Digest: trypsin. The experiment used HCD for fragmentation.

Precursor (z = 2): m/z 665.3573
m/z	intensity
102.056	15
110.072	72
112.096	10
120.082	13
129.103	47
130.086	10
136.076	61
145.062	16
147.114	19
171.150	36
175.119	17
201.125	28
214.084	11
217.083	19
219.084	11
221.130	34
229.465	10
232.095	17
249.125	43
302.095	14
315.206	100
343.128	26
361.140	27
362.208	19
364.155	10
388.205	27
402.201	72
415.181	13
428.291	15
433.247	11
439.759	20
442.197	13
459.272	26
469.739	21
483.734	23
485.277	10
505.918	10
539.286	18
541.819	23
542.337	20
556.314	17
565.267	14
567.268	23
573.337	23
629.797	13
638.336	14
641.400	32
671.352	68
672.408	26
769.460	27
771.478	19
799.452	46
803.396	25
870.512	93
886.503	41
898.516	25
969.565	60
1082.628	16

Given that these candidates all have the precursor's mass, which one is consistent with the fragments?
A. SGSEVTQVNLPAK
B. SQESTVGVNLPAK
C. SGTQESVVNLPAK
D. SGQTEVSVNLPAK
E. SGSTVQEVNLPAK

Answer: A
Matched ions (b and y): 11 for A, 5 for B, 6 for C, 6 for D and 8 for E.

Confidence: confident
Identified fragments:
- 315.206: y3
- 870.512: y8
- 969.565: y9
- 129.103: y1-H2O
- 641.400: y6
- 201.125: y2-NH3
- 361.140: b4
- 769.460: y7
- 343.128: b4-H2O
- 542.337: y5
- 147.114: y1
- 232.095: b3
- 145.062: b2
- 428.291: y4
- 102.056: immonium E
- 442.197: b5-H2O
- 214.084: b3-H2O
- 130.086: y1-NH3